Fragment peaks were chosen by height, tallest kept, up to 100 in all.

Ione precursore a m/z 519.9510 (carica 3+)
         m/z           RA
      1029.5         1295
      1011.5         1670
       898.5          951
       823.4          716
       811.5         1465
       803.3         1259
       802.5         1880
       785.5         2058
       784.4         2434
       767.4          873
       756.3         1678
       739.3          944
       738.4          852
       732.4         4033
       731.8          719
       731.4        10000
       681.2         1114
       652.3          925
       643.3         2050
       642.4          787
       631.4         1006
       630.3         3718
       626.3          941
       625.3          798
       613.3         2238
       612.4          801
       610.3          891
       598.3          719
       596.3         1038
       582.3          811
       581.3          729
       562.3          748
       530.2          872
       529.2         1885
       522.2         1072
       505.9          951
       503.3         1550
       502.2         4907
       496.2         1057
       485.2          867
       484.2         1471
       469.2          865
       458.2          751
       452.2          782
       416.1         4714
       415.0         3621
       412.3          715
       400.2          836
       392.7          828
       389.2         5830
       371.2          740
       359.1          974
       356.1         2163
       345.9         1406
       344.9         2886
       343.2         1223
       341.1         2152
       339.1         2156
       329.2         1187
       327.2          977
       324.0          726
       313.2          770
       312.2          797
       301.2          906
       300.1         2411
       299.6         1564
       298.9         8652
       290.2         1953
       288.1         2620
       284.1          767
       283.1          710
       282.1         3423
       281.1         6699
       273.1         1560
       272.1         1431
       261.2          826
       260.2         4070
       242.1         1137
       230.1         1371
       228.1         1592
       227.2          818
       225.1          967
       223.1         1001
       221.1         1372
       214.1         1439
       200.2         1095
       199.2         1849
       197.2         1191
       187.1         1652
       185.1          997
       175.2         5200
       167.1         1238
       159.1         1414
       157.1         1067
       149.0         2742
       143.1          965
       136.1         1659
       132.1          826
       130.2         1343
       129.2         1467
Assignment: TWQINLATQIVDR 0.99
Mods: none
Chemical formula: C69H112N20O21
Monoisotopic mass: 1556.8311 Da
Precursor mass error: +0.1 ppm
Intensity explained: 39%
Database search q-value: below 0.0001
Order not shown by the fragments: T1-W2
Labelled peaks:
m/z 157.1: y1-18
m/z 159.1: imm(W)
m/z 175.2: y1
m/z 260.2: a2
m/z 272.1: y2-18
m/z 273.1: y2-17
m/z 288.1: b2
m/z 290.2: y2
m/z 371.2: y3-18
m/z 389.2: y3
m/z 416.1: b3
m/z 458.2: y8^2
m/z 484.2: y4-18
m/z 502.2: y4
m/z 503.3: y4 iso1
m/z 529.2: b4
m/z 530.2: b4 iso1
m/z 612.4: y5-18
m/z 613.3: y5-17
m/z 625.3: b5-18
m/z 630.3: y5
m/z 631.4: y5 iso1
m/z 643.3: b5
m/z 731.4: y6
m/z 756.3: b6
m/z 802.5: y7
m/z 803.3: y7 iso1
m/z 1029.5: y9

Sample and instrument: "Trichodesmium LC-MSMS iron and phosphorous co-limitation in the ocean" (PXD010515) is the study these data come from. The sample was obtained from Trichodesmium erythraeum IMS101. The sample: strain: IMS101. The proteins were cleaved with trypsin. Acquired on Orbitrap Fusion. Low-resolution MS/MS; allow 0.5 m/z on fragment masses.